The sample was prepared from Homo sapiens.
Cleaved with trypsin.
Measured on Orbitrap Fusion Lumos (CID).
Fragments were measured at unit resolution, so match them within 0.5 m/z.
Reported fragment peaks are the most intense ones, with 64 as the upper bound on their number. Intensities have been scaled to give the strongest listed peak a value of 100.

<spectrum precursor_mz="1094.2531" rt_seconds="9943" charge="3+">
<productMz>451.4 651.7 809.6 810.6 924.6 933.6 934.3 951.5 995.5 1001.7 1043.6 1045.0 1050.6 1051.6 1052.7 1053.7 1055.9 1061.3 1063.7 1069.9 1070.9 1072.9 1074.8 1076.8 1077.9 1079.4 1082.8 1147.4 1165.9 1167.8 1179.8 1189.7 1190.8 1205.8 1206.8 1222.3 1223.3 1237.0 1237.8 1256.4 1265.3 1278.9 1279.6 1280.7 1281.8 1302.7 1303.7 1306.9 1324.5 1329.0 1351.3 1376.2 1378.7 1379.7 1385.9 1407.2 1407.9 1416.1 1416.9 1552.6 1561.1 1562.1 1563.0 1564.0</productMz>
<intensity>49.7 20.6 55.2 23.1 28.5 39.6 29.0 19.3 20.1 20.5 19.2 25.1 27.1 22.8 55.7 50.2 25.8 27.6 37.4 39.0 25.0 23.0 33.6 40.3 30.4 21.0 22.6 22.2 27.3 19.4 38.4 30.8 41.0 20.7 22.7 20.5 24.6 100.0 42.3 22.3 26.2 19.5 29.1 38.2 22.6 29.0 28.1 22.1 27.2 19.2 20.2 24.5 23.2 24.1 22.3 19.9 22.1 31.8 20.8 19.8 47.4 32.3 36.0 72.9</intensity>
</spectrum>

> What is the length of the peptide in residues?
A total of 25 residues.

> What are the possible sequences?
(+304.21)-AMSVEQLTDVLMNEILHGADGTSIK(+304.21)
Confidence in the match: 0.99

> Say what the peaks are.
  451.4 y1
  809.6 y5
  810.6 y5 iso1
  924.6 y6
  933.6 b14^2+
  995.5 y7
  1001.7 y16^2+
  1052.7 y8
  1063.7 b7
  1189.7 y9
  1237.0 b20^2+
  1265.3 b21^2+
  1279.6 b9
  1302.7 y10
  1303.7 y10 iso1
  1306.9 b22-H2O^2+
  1378.7 b10
  1416.1 b24^2+

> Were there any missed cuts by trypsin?
Zero missed sites.

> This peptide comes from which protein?
N-acetyltaurine hydrolase (PTER, Q96BW5), residues 139 to 163.

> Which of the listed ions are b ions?
b7, b9, b10, b14, b20, b21 and b24.

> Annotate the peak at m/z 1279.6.
At m/z 1279.6 the ion is b9, which denotes the first 9 residues (AMSVEQLTD), charge 1+.